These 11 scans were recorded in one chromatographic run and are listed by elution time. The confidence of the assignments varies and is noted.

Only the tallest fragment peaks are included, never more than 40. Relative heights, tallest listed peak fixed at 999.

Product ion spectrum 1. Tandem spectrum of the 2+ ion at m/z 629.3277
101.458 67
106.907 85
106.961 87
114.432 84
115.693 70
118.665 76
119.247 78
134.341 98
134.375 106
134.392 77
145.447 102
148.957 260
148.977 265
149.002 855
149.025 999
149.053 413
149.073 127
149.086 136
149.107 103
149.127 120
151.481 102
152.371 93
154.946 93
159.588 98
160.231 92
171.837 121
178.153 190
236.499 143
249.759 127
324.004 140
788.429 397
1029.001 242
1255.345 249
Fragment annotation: nothing assigned
Possible peptides: unassigned
Observed mass: 1256.641 Da

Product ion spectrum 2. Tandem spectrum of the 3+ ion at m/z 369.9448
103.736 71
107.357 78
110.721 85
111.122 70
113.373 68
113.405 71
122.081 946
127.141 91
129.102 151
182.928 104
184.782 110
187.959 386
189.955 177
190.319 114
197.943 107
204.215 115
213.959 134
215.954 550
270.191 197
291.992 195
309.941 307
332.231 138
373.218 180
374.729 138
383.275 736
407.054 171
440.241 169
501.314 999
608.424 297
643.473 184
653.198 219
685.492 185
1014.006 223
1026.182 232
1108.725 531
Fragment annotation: nothing assigned
Possible peptides: none found
Observed mass: 1106.813 Da

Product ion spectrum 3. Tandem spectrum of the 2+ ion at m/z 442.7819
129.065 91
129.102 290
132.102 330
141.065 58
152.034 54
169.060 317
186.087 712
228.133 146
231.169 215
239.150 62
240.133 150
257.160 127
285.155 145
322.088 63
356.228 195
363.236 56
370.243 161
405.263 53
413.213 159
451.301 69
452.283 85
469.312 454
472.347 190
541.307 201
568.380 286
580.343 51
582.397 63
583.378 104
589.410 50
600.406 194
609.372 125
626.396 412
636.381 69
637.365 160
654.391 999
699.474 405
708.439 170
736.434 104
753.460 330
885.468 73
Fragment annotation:
* 132.102 = y1 +L
* 231.169 = y2 +V
* 472.347 = y4 +KI
* 600.406 = y5 +Q
* 699.474 = y6 +V
* 186.087 = b2 +GQ
* 285.155 = b3 +V
* 413.213 = b4 +Q
* 541.307 = b5 +K
* 654.391 = b6 +I
* 753.460 = b7 +V
* 583.378 = y5-17
* 169.060 = b2-17
* 636.381 = b6-18
* 637.365 = b6-17
* 736.434 = b7-17
* 257.160 = a3
* 626.396 = a6
* 228.133 = int. QV
* 356.228 = int. VQK
* 370.243 = int. QKI
* 469.312 = int. VQKI
Possible peptides:
1) GQVQKIVL	0.95
Taxon: Bos taurus | Observed mass: 883.549 Da

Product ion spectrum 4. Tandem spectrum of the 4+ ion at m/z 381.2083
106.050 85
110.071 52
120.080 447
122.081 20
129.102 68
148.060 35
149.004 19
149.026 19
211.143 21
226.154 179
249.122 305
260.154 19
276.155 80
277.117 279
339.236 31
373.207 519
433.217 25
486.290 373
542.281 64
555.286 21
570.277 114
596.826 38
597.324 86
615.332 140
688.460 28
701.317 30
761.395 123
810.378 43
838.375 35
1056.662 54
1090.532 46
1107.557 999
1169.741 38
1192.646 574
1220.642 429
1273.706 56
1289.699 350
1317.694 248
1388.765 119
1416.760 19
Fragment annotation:
* 106.050 = y1 +S
* 433.217 = b3 +REF
* 570.277 = b4 +H
* 701.317 = b5 +M
* 838.375 = b6 +H
* 1107.557 = b8 +LR
* 1220.642 = b9 +L
* 1317.694 = b10 +P
* 1416.760 = b11 +V
* 1090.532 = b8-17
* 542.281 = a4
* 810.378 = a6
* 1192.646 = a9
* 1289.699 = a10
* 1388.765 = a11
* 211.143 = int. LP
* 249.122 = int. EF-28
* 277.117 = int. EF
* 110.071 = imm H
* 120.080 = imm F
Possible peptides:
1) REFHMHLRLPVS	0.98
Observed mass: 1520.804 Da

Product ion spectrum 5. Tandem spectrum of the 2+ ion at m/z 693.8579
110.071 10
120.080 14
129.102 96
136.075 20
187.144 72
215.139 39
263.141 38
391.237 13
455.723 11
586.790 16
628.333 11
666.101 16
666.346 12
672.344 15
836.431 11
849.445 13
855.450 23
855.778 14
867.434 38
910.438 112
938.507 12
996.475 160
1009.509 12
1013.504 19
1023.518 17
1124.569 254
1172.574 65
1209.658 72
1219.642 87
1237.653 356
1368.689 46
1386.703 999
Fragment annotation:
* 263.141 = y2 +IM
* 391.237 = y3 +K
* 1009.509 = y8
* 1172.574 = y9 +Y
* 586.790 = y9^2
* 215.139 = b2 +TL
* 867.434 = b7
* 996.475 = b8 +E
* 1124.569 = b9 +K
* 1237.653 = b10 +I
* 1219.642 = b10-18
* 187.144 = a2
* 1209.658 = a10
* 1386.703 = p
* 120.080 = imm F
* 136.075 = imm Y
Possible peptides:
1) TLYERGFEKIM	0.95
Taxon: Bos taurus | Observed mass: 1385.701 Da

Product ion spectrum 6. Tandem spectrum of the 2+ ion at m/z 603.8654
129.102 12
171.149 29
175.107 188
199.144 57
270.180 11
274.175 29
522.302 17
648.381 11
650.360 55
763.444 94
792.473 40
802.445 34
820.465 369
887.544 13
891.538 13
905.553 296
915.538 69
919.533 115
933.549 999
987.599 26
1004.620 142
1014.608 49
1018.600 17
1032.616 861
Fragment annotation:
* 175.107 = y2 +VG
* 274.175 = y3 +V
* 522.302 = b5
* 650.360 = b6 +Q
* 763.444 = b7 +L
* 820.465 = b8 +G
* 933.549 = b9 +I
* 1032.616 = b10 +V
* 1018.600 = y10-18
* 915.538 = b9-18
* 1014.608 = b10-18
* 792.473 = a8
* 905.553 = a9
* 1004.620 = a10
* 171.149 = int. VV-28
* 199.144 = int. VV
* 270.180 = int. GIV
Possible peptides:
1) LGTLHQLGIVVG	0.98
Taxon: Bos taurus | Observed mass: 1205.716 Da

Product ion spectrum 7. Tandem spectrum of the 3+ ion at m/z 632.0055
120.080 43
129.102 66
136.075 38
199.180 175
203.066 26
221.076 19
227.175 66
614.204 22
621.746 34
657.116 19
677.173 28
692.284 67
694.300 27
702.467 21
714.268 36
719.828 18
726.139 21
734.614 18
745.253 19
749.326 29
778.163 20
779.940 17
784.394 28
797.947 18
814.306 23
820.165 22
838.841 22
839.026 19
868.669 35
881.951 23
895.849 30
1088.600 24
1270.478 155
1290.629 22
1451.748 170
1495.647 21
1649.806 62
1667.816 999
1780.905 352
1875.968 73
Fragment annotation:
* 694.300 = y7
* 1451.748 = y13
* 1667.816 = y15 +TD
* 1780.905 = y16 +L
* 227.175 = b2 +IL
* 1649.806 = y15-18
* 881.951 = y16-18^2
* 199.180 = a2
* 203.066 = int. SD
* 120.080 = imm F
Possible peptides:
1) ILTDLRVFELNSDSGKS	0.60
2) IITQYRAIFSDEDPLL	0.05
3) anything else	0.35
The fragments do not clearly separate these candidates.
Observed mass: 1892.995 Da

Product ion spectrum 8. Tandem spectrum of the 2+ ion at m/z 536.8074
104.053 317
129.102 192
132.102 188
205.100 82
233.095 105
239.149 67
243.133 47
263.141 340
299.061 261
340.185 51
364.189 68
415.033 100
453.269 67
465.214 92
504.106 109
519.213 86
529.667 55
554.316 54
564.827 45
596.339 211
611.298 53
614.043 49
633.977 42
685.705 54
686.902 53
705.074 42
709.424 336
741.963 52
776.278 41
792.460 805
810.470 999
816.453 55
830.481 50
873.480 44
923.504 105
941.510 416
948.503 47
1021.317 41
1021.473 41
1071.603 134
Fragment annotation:
* 132.102 = y1 +L
* 263.141 = y2 +M
* 364.189 = y3 +T
* 816.453 = y7
* 596.339 = b5
* 709.424 = b6 +L
* 810.470 = b7 +T
* 941.510 = b8 +M
* 239.149 = b2-18
* 792.460 = b7-18
* 923.504 = b8-18
* 205.100 = int. TM-28
* 233.095 = int. TM
* 243.133 = int. EL
* 340.185 = int. PEL
* 453.269 = int. PELL
* 554.316 = int. PELLT
* 104.053 = imm M
Possible peptides:
1) KQPELLTML	0.95
Taxon: Bos taurus | Observed mass: 1071.600 Da

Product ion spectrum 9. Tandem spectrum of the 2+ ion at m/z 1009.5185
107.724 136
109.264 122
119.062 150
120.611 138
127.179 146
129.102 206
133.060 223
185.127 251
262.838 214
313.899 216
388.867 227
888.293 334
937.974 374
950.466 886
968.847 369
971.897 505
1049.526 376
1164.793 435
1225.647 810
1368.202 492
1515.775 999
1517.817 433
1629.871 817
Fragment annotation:
* 133.060 = y1 +N
* 950.466 = y8
* 1049.526 = y9 +V
* 185.127 = b2 +AI
* 1515.775 = b13
Possible peptides:
1) AIDADELQLVRYQIEAGN	0.90
Taxon: Bos taurus | Observed mass: 2017.022 Da

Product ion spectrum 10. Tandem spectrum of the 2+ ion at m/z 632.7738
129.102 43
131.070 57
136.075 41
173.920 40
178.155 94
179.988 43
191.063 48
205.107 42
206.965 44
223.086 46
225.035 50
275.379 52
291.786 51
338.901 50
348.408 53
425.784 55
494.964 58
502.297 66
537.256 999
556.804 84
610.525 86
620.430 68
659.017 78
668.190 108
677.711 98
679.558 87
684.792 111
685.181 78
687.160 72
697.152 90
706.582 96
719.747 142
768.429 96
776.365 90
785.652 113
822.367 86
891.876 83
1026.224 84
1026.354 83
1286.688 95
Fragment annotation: nothing assigned
Possible peptides: unidentified
Observed mass: 1263.533 Da

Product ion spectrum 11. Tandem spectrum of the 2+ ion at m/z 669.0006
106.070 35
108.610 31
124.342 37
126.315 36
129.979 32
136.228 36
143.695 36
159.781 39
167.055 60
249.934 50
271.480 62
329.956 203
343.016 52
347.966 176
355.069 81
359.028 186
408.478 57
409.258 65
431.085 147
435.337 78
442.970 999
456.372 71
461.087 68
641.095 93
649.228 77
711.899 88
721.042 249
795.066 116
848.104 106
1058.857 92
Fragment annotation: nothing assigned
Possible peptides: no reliable match
Observed mass: 1335.987 Da

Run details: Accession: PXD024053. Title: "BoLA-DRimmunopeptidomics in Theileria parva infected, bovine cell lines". Sample from Bos taurus. Cell lysis, BoLA-I depletion then BoLA-DR immunoaffinity capture (ILA-21), acid elution, RP-HPLC fractionation with odd/even pooling; nanoLC-MS/MS on PepMap C18, HCD top20 on Orbitrap Fusion Lumos or Q Exactive HF-X. No enzymatic digestion preceded the measurement of these peptides.